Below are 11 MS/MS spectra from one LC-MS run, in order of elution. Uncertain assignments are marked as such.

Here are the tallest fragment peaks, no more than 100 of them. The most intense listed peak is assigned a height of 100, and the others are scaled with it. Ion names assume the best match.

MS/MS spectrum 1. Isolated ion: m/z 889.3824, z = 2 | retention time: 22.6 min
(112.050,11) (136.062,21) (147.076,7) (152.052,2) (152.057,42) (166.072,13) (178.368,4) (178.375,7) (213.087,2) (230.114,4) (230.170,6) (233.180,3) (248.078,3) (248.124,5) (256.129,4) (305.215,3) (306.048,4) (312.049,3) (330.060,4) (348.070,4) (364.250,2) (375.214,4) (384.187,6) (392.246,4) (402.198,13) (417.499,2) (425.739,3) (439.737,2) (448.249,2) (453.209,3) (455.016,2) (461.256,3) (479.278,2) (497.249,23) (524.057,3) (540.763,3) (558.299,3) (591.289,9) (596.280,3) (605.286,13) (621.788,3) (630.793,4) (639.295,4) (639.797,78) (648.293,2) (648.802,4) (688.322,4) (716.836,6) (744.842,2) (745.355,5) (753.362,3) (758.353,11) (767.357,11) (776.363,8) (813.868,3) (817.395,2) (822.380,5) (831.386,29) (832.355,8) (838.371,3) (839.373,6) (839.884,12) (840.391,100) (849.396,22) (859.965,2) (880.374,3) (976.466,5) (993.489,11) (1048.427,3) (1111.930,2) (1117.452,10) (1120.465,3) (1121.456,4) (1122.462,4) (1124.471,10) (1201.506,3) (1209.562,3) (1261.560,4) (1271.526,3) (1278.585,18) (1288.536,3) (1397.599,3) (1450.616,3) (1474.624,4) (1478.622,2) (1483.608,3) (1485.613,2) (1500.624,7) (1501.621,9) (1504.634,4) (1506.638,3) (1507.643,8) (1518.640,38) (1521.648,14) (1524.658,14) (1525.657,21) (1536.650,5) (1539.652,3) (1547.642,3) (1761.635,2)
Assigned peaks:
147.076: y(1)
248.124: y(2)
402.198: y(4)
392.246: b(1)
479.278: b(2)
993.489: b(7)
497.249: b(7)^2
540.763: b(8)^2
1209.562: b(9)
605.286: b(9)^2
230.114: y(2)-H2O
384.187: y(4)-H2O
1201.506: y(12)-H3PO4
1288.536: y(13)-H3PO4
976.466: b(7)-NH3
596.280: b(9)-H2O^2
1278.585: b(10)-H3PO4
639.797: b(10)-H3PO4^2
688.322: b(11)-H3PO4^2
716.836: b(12)-H3PO4^2
767.357: b(13)-H3PO4^2
364.250: a(1)
840.391: precursor-H3PO4^2
880.374: precursor-H2O^2
256.129: internal PGT
305.215: intact tag
Possible sequences:
- [TMTpro]-SSGGREDSES[Phospho]PGTQ 0.99
Specificity: one end was not made by the enzyme; Residues the ladder does not order: G3-D7, P11-G12

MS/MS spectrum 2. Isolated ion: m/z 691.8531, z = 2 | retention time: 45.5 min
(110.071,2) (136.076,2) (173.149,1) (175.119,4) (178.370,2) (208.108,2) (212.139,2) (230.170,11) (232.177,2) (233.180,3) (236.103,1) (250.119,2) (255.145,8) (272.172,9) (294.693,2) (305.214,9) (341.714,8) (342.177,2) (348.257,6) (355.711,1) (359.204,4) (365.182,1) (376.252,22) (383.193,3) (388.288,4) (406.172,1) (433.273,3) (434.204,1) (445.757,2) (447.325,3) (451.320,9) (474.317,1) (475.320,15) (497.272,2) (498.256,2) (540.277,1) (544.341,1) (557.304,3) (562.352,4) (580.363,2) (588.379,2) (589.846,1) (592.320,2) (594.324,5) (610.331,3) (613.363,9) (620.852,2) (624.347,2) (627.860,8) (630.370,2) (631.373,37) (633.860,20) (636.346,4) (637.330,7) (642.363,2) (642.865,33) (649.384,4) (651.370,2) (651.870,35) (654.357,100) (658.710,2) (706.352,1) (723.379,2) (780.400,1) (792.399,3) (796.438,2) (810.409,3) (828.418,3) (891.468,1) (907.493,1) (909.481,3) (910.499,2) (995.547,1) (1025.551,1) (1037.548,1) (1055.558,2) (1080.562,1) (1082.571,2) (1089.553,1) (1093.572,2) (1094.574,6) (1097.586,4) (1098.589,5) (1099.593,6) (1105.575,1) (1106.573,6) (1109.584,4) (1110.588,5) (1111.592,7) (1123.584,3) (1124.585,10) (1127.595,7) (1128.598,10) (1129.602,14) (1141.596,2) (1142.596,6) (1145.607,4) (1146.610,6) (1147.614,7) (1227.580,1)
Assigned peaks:
175.119: y(1)
272.172: y(2)
359.204: y(3)
557.304: y(5)
654.357: y(6)
376.252: b(1)
475.320: b(2)
562.352: b(3)
255.145: y(2)-NH3
342.177: y(3)-NH3
540.277: y(5)-NH3
636.346: y(6)-H2O
637.330: y(6)-NH3
723.379: y(7)-H3PO4
810.409: y(8)-H3PO4
909.481: y(9)-H3PO4
544.341: b(3)-H2O
631.373: b(4)-H3PO4
348.257: a(1)
447.325: a(2)
642.865: precursor-H3PO4^2
383.193: internal PPTS
305.214: intact tag
Possible sequences:
- [TMTpro]-AVSS[Phospho]PPTSPR 0.99
Residues the ladder does not order: P6-T7

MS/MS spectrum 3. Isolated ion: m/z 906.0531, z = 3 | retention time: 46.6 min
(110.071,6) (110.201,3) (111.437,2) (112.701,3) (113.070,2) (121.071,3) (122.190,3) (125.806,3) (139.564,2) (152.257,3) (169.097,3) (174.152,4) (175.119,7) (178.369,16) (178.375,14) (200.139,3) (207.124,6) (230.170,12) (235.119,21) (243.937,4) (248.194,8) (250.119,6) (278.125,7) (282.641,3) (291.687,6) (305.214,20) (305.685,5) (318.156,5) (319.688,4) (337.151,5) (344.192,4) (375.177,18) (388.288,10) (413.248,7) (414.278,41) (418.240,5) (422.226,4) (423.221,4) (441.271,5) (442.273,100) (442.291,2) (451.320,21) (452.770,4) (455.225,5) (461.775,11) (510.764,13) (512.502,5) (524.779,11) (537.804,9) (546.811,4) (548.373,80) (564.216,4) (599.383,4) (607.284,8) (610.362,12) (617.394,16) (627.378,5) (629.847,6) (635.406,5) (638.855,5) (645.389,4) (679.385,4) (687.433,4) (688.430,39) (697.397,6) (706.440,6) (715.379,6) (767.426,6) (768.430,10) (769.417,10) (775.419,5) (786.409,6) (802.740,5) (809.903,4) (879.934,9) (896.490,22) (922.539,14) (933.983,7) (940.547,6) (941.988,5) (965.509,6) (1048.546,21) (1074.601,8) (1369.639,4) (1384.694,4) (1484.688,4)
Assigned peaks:
451.320: y(1)
548.373: y(2)
786.409: y(4)
510.764: y(6)^2
442.273: b(1)
610.362: b(3)
305.685: b(3)^2
697.397: b(4)
768.430: b(5)
896.490: b(6)
617.394: y(3)-H3PO4
688.430: y(4)-H3PO4
413.248: y(5)-H3PO4^2
922.539: y(6)-H3PO4
461.775: y(6)-H3PO4^2
679.385: b(4)-H2O
965.509: b(7)-H3PO4
414.278: a(1)
169.097: internal PA
207.124: internal PH-CO
235.119: internal PH
455.225: internal PASAQ
110.071: immonium H
305.214: intact tag
Possible sequences:
- [TMTpro]-HPASAQS[Phospho]T[Phospho]PSST[Phospho]PHAS[Phospho]PK[TMTpro] 0.25
- [TMTpro]-HPASAQS[Phospho]TPS[Phospho]ST[Phospho]PHAS[Phospho]PK[TMTpro] 0.15
- [TMTpro]-HPASAQS[Phospho]TPSS[Phospho]T[Phospho]PHAS[Phospho]PK[TMTpro] 0.10
- [TMTpro]-HPASAQST[Phospho]PSS[Phospho]T[Phospho]PHAS[Phospho]PK[TMTpro] 0.10
- none of these 0.40

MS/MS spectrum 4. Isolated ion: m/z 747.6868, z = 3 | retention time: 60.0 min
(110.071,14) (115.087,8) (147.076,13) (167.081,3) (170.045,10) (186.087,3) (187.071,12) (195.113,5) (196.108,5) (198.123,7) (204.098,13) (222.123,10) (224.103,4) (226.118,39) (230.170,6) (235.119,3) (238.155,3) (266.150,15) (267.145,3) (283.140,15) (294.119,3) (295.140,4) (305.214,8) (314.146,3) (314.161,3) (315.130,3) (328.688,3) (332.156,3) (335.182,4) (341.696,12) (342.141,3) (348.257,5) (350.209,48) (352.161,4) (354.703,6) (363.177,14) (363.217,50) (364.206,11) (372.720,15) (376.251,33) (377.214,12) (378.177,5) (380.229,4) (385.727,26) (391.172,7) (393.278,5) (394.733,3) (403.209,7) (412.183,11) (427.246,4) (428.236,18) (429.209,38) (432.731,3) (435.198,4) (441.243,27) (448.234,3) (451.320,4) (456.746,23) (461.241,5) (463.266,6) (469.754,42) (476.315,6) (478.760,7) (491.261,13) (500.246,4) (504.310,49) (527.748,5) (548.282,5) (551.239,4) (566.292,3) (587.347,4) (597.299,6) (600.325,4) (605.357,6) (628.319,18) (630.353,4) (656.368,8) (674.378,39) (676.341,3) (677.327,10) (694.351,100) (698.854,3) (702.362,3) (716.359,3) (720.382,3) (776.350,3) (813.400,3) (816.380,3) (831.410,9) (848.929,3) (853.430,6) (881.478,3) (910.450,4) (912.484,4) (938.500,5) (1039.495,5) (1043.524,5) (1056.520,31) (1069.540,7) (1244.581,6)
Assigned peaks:
147.076: y(1)
204.098: y(2)
332.156: y(3)
429.209: y(4)
500.246: y(5)
597.299: y(6)
694.351: y(7)
831.410: y(8)
1056.520: y(10)
1244.581: y(12)
376.251: b(1)
504.310: b(2)
605.357: b(3)
186.087: y(2)-H2O
187.071: y(2)-NH3
314.146: y(3)-H2O
315.130: y(3)-NH3
412.183: y(4)-NH3
677.327: y(7)-NH3
1039.495: y(10)-NH3
587.347: b(3)-H2O
674.378: b(4)-H3PO4
348.257: a(1)
476.315: a(2)
266.150: internal PPA
283.140: internal PQG
363.177: internal PQH
403.209: internal HPPA
491.261: internal PPAPQ
548.282: internal PPAPQG
628.319: internal PQHPPA
110.071: immonium H
305.214: intact tag
Possible sequences:
- [TMTpro]-AQTS[Phospho]PQGMPQHPPAPQGQ 0.99
Specificity: one end was not made by the enzyme; Residues the ladder does not order: S4-Q6, G7-M8, P9-Q10

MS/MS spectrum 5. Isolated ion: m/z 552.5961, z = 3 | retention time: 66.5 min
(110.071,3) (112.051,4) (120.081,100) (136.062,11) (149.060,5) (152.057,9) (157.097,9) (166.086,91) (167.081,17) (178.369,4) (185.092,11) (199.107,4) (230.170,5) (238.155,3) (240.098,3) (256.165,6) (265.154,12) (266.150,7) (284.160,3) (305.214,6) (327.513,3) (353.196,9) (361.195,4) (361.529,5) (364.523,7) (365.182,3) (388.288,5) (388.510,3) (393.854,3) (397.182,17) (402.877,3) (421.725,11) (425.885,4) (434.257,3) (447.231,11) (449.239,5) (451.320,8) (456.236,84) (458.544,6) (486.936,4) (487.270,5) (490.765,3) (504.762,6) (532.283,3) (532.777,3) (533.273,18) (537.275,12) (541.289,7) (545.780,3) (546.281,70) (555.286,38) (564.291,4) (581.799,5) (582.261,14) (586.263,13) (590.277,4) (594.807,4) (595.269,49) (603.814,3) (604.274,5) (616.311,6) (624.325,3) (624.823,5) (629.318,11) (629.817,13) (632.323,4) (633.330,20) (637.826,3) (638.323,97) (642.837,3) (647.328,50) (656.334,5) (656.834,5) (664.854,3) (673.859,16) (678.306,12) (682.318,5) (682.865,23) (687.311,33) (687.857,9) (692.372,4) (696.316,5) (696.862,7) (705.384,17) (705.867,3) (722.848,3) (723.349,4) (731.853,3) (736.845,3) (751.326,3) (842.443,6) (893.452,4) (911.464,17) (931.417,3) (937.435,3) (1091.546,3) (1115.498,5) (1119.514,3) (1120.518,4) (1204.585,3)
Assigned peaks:
166.086: y(1)
265.154: y(2)
449.239: y(4)
434.257: b(1)
705.384: b(3)
353.196: b(3)^2
842.443: b(4)
421.725: b(4)^2
604.274: b(7)^2
696.316: b(9)^2
911.464: b(5)-H3PO4
456.236: b(5)-H3PO4^2
504.762: b(6)-H3PO4^2
555.286: b(7)-H3PO4^2
595.269: b(7)-H2O^2
603.814: b(8)-H3PO4^2
687.311: b(9)-H2O^2
696.862: b(10)-H3PO4^2
736.845: b(10)-H2O^2
157.097: internal PS-CO
167.081: internal PS-H2O
185.092: internal PS
199.107: internal PT
266.150: internal PSV-H2O
284.160: internal PSV
110.071: immonium H
120.081: immonium F
305.214: intact tag
Possible sequences:
- [TMTpro]-ERDHS[Phospho]PTPSVF 0.98
Specificity: one end was not made by the enzyme; Residues the ladder does not order: R2-D3, S5-T7, P8-S9

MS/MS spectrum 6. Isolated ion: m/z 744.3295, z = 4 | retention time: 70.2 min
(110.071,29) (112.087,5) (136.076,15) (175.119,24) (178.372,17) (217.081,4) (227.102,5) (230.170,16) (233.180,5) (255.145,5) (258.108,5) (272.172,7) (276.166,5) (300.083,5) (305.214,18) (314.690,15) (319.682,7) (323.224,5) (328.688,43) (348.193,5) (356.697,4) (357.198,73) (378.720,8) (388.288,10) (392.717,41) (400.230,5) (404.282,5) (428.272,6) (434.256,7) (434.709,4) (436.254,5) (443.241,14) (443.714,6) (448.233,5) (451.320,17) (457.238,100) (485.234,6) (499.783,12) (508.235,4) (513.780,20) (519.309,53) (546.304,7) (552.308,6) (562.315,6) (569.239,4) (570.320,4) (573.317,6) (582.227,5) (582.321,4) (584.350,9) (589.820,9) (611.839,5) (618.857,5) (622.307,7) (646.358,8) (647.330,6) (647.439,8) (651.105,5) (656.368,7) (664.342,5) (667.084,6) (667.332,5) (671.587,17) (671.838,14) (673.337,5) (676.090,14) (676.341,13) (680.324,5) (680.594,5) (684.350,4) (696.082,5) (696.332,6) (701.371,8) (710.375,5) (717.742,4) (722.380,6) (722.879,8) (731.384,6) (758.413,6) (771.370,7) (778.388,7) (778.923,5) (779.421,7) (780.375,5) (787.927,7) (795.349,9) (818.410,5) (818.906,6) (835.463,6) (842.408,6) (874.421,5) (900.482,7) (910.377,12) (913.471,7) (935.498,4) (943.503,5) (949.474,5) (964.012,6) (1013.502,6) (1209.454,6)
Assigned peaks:
175.119: y(1)
428.272: y(3)
404.282: b(1)
519.309: b(2)
656.368: b(3)
328.688: b(3)^2
357.198: b(4)^2
392.717: b(5)^2
913.471: b(6)
457.238: b(6)^2
513.780: b(7)^2
570.320: b(8)^2
319.682: b(3)-H2O^2
348.193: b(4)-H2O^2
448.233: b(6)-H2O^2
611.839: b(9)-H3PO4^2
258.108: internal GAE
110.071: immonium H
112.087: immonium R-NH3
305.214: intact tag
Possible sequences:
- [TMTpro]-VDHGAEIIT[Phospho]QS[Phospho]PS[Phospho]RSSVAS[Phospho]PRR 0.10
- [TMTpro]-VDHGAEIIT[Phospho]QS[Phospho]PSRS[Phospho]SVAS[Phospho]PRR 0.10
- [TMTpro]-VDHGAEIITQS[Phospho]PS[Phospho]RS[Phospho]SVAS[Phospho]PRR 0.05
- [TMTpro]-VDHGAEIIT[Phospho]QS[Phospho]PSRSS[Phospho]VAS[Phospho]PRR 0.05
- none of these 0.70

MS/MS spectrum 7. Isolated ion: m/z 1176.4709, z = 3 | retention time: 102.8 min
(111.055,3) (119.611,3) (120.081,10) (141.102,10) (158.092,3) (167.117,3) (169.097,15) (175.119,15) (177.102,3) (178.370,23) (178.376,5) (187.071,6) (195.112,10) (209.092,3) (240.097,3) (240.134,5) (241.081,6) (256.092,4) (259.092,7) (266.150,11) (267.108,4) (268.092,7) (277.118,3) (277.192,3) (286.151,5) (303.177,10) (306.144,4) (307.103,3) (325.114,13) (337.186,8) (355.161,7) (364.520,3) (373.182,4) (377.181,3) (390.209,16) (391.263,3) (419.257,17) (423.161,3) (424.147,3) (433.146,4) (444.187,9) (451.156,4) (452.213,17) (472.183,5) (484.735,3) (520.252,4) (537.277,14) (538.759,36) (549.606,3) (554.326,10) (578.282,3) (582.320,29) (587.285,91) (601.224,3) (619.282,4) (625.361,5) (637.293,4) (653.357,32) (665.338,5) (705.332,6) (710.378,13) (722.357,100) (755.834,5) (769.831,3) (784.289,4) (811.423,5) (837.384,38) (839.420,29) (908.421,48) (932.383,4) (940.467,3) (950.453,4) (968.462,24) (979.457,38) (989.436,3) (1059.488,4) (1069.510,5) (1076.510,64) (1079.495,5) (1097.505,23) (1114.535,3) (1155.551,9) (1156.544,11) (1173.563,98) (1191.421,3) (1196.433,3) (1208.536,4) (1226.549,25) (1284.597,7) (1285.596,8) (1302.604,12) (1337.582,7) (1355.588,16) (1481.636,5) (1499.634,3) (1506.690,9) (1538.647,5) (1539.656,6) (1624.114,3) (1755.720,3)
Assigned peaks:
175.119: y(1)
303.177: y(3)
390.209: y(4)
537.277: y(5)
665.338: y(6)
722.357: y(7)
837.384: y(8)
908.421: y(9)
979.457: y(10)
1076.510: y(11)
538.759: y(11)^2
1173.563: y(12)
587.285: y(12)^2
1302.604: y(13)
1506.690: y(15)
419.257: b(1)
582.320: b(2)
653.357: b(3)
710.378: b(4)
839.420: b(5)
968.462: b(6)
1097.505: b(7)
1226.549: b(8)
1355.588: b(9)
158.092: y(1)-NH3
286.151: y(3)-NH3
373.182: y(4)-NH3
520.252: y(5)-NH3
705.332: y(7)-NH3
1059.488: y(11)-NH3
1155.551: y(12)-H2O
1156.544: y(12)-NH3
578.282: y(12)-H2O^2
1284.597: y(13)-H2O
950.453: b(6)-H2O
1079.495: b(7)-H2O
1208.536: b(8)-H2O
1337.582: b(9)-H2O
1481.636: b(11)-H3PO4
1538.647: b(12)-H3PO4
391.263: a(1)
554.326: a(2)
625.361: a(3)
811.423: a(5)
940.467: a(6)
1069.510: a(7)
141.102: internal PA-CO
167.117: internal PP-CO
169.097: internal PA
187.071: internal GE
195.112: internal PP
240.134: internal PAA
241.081: internal EE-H2O
259.092: internal EE
266.150: internal PPA
277.118: internal FE
337.186: internal PPAA
355.161: internal PAAD
452.213: internal PPAAD
120.081: immonium F
1285.596: y(13)-H2O+i
1539.656: b(12)-H3PO4+i
Possible sequences:
- [TMTpro]-NYAGEEEEEGS[Phospho]GSS[Phospho]EGFEPPAADGQFSGAR picked at isotope +2 0.40
- [TMTpro]-NYAGEEEEEGS[Phospho]GS[Phospho]SEGFEPPAADGQFSGAR picked at isotope +2 0.35
- [TMTpro]-NYAGEEEEEGSGS[Phospho]S[Phospho]EGFEPPAADGQFSGAR picked at isotope +2 0.25

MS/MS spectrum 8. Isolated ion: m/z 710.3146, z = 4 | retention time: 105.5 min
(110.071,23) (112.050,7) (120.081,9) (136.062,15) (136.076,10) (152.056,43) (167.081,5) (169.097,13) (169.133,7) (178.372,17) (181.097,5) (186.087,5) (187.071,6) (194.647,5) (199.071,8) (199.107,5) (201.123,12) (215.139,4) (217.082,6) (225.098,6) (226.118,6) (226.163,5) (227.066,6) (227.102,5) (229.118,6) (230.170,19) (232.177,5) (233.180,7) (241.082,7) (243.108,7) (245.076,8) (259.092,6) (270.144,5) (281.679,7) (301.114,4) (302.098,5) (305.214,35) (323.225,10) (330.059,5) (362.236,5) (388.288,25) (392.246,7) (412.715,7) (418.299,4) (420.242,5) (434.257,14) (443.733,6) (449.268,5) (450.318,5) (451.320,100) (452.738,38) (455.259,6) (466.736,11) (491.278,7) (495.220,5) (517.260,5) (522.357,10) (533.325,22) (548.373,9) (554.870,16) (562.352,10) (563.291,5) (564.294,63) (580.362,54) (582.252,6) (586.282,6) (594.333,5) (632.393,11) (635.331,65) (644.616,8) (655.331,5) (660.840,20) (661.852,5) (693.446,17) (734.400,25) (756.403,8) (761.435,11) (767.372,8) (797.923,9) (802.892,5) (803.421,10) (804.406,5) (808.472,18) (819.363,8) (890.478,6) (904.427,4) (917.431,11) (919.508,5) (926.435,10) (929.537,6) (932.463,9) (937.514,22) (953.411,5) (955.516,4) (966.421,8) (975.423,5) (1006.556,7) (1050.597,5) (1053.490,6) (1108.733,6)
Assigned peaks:
451.320: y(1)
226.163: y(1)^2
580.362: y(2)
693.446: y(3)
808.472: y(4)
937.514: y(5)
1050.597: y(6)
594.333: y(7)^2
362.236: b(1)
449.268: b(2)
564.294: b(3)
635.331: b(4)
734.400: b(5)
562.352: y(2)-H2O
281.679: y(2)-H2O^2
919.508: y(5)-H2O
803.421: b(6)-H3PO4
932.463: b(7)-H3PO4
495.220: internal HIED
110.071: immonium H
305.214: intact tag
Possible sequences:
- [TMTpro]-GSDAVS[Phospho]ETS[Phospho]S[Phospho]VSHIEDLEK[TMTpro] 0.35
- [TMTpro]-GSDAVS[Phospho]ETSS[Phospho]VS[Phospho]HIEDLEK[TMTpro] 0.20
- [TMTpro]-GSDAVS[Phospho]ETS[Phospho]SVS[Phospho]HIEDLEK[TMTpro] 0.15
- [TMTpro]-GSDAVS[Phospho]ET[Phospho]SS[Phospho]VSHIEDLEK[TMTpro] 0.05
- none of these 0.25

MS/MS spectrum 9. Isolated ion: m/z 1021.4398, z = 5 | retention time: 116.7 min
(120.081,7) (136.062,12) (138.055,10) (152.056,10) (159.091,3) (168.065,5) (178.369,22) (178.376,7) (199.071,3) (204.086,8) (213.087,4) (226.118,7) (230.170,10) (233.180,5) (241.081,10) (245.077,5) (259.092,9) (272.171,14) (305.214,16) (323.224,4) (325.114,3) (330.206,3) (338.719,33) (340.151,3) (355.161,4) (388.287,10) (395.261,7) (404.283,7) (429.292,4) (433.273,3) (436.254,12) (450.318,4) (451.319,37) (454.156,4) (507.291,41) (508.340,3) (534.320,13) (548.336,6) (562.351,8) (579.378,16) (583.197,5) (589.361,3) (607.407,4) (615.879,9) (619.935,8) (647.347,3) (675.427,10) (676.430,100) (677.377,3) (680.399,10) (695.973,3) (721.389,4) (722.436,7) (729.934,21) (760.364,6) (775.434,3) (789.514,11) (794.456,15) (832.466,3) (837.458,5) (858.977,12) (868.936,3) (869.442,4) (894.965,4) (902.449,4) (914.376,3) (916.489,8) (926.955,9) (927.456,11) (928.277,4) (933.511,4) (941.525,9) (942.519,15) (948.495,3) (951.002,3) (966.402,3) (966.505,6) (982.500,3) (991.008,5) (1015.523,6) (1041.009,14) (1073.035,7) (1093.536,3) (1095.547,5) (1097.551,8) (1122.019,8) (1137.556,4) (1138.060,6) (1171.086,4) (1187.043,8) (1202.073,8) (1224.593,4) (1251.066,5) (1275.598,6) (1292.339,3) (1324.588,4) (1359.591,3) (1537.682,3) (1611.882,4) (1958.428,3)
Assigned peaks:
451.319: y(1)
579.378: y(2)
676.430: y(3)
338.719: y(3)^2
789.514: y(4)
395.261: y(4)^2
436.254: b(1)
507.291: b(2)
615.879: b(6)^2
680.399: b(7)^2
729.934: b(8)^2
794.456: b(9)^2
858.977: b(10)^2
916.489: b(11)^2
1122.019: b(14)^2
1251.066: b(16)^2
1324.588: b(17)^2
562.351: y(2)-NH3
330.206: y(3)-NH3^2
951.002: b(12)-H3PO4^2
1015.523: b(13)-H3PO4^2
1073.035: b(14)-H3PO4^2
1137.556: b(15)-H3PO4^2
1202.073: b(16)-H3PO4^2
1275.598: b(17)-H3PO4^2
1359.591: b(18)-NH3^2
226.118: internal PQ
241.081: internal EE-H2O
245.077: internal ED
259.092: internal EE
305.214: intact tag
1138.060: b(15)-H3PO4^2+i
Possible sequences:
- [TMTpro]-MAPPPK[TMTpro]EVEEDS[Phospho]EDEEM[Oxidation]SEDEDDS[Phospho]S[Phospho]GEEEVVIPQK[TMTpro] 0.45
- [TMTpro]-MAPPPK[TMTpro]EVEEDS[Phospho]EDEEM[Oxidation]S[Phospho]EDEDDS[Phospho]SGEEEVVIPQK[TMTpro] 0.30
- [TMTpro]-MAPPPK[TMTpro]EVEEDS[Phospho]EDEEM[Oxidation]S[Phospho]EDEDDSS[Phospho]GEEEVVIPQK[TMTpro] 0.25

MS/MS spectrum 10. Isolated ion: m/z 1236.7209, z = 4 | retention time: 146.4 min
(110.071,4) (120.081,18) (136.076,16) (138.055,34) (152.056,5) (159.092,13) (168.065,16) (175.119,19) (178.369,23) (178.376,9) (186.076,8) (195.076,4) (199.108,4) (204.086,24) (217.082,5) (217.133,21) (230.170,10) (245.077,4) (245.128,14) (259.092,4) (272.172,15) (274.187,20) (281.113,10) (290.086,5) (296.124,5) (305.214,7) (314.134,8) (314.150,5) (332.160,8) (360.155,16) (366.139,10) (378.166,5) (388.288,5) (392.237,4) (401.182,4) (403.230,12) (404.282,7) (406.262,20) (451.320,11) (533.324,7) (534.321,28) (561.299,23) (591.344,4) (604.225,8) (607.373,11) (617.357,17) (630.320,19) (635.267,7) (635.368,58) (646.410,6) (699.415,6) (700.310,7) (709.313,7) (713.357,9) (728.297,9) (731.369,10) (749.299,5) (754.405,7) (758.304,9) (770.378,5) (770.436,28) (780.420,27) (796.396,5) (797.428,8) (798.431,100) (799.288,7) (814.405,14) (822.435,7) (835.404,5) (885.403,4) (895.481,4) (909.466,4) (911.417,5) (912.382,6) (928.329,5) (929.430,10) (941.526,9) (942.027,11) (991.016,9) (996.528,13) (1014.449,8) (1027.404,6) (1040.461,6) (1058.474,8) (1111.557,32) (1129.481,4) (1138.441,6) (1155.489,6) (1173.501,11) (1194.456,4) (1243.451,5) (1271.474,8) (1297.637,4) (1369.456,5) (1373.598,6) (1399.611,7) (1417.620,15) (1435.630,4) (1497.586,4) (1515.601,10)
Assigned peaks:
175.119: y(1)
274.187: y(2)
403.230: y(3)
561.299: y(5)
728.297: y(6)
1369.456: y(11)
406.262: b(1)
534.321: b(2)
635.368: b(3)
798.431: b(4)
895.481: b(5)
996.528: b(6)
1111.557: b(7)
1297.637: b(8)
630.320: y(6)-H3PO4
731.369: y(7)-H3PO4
912.382: y(8)-H3PO4
1027.404: y(9)-H3PO4
1271.474: y(11)-H3PO4
1515.601: y(13)-H3PO4
758.304: y(13)-H3PO4^2
617.357: b(3)-H2O
780.420: b(4)-H2O
607.373: a(3)
770.436: a(4)
199.108: internal PT
217.082: internal TD
217.133: internal PF-CO
245.077: internal DE
245.128: internal PF
296.124: internal PTD-H2O
314.134: internal PTD
314.150: internal PFS-H2O
332.160: internal PFS
360.155: internal PFD
604.225: internal PFDED
635.267: internal PFSSTD
120.081: immonium F
136.076: immonium Y
159.092: immonium W
305.214: intact tag
Possible sequences:
- [TMTpro]-TQTYPTDWSDDESNNPFSSTDANGDS[Phospho]NPFDEDT[Phospho]TS[Phospho]GTEVR 0.20
- [TMTpro]-TQTYPTDWSDDESNNPFS[Phospho]STDANGDSNPFDEDT[Phospho]TS[Phospho]GTEVR 0.20
- [TMTpro]-TQTYPTDWSDDESNNPFSS[Phospho]TDANGDSNPFDEDT[Phospho]TS[Phospho]GTEVR 0.20
- [TMTpro]-TQTYPTDWSDDES[Phospho]NNPFSSTDANGDSNPFDEDT[Phospho]TS[Phospho]GTEVR 0.20
- none of these 0.20

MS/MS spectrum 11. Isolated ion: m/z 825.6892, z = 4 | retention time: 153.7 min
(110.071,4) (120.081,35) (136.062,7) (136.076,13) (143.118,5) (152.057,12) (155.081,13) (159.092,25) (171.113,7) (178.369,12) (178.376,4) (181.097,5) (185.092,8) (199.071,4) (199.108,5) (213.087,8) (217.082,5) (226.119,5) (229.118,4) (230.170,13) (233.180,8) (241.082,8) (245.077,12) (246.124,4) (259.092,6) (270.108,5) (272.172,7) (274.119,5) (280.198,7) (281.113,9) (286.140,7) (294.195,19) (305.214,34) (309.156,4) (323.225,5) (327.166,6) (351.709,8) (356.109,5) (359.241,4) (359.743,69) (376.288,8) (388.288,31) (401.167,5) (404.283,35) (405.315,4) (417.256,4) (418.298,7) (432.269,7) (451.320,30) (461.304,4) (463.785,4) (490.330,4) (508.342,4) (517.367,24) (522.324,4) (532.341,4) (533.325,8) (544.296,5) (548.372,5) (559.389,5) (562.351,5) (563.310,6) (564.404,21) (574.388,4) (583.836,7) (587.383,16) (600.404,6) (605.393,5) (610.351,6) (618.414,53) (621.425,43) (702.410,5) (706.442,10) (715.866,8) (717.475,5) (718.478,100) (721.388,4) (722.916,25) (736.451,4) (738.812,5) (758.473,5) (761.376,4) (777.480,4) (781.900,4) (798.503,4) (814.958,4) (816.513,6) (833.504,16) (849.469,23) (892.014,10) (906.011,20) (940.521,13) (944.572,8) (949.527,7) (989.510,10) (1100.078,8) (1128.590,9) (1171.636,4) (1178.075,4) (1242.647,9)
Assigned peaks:
564.404: y(2)
621.425: y(3)
718.478: y(4)
359.743: y(4)^2
833.504: y(5)
417.256: y(5)^2
404.283: b(1)
517.367: b(2)
618.414: b(3)
816.513: b(5)
944.572: b(6)
722.916: b(10)^2
814.958: b(12)^2
600.404: b(3)-H2O
798.503: b(5)-H2O
849.469: b(13)-H3PO4^2
906.011: b(14)-H3PO4^2
949.527: b(15)-H3PO4^2
989.510: b(15)-H2O^2
1100.078: b(17)-H3PO4^2
1128.590: b(18)-H3PO4^2
1242.647: b(20)-H3PO4^2
376.288: a(1)
143.118: internal GL-CO
155.081: internal PG
171.113: internal GL
181.097: internal TP-H2O
185.092: internal PS
199.108: internal TP
213.087: internal DP
229.118: internal LD
246.124: internal SW-CO
270.108: internal DPG
274.119: internal SW
286.140: internal DGL
309.156: internal PTQ-H2O
327.166: internal PTQ
401.167: internal DGLD
490.330: internal GK[TMTpro]
587.383: internal PGK[TMTpro]
702.410: internal DPGK[TMTpro]
159.092: immonium W
305.214: intact tag
Possible sequences:
- [TMTpro]-VLTPTQVMNRPSS[Phospho]ISWDGLDPGK[TMTpro]L 0.80
- [TMTpro]-VLTPTQVMNRPS[Phospho]SISWDGLDPGK[TMTpro]L 0.15

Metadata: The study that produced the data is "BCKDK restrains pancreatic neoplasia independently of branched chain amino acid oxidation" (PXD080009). Source organism: Mus musculus. Sample conditions: material: pancreas tissue; extract: phosphopeptide enrichment (Fe-NTA). The peptides result from digestion with trypsin. These are HCD spectra acquired on Orbitrap Fusion Lumos.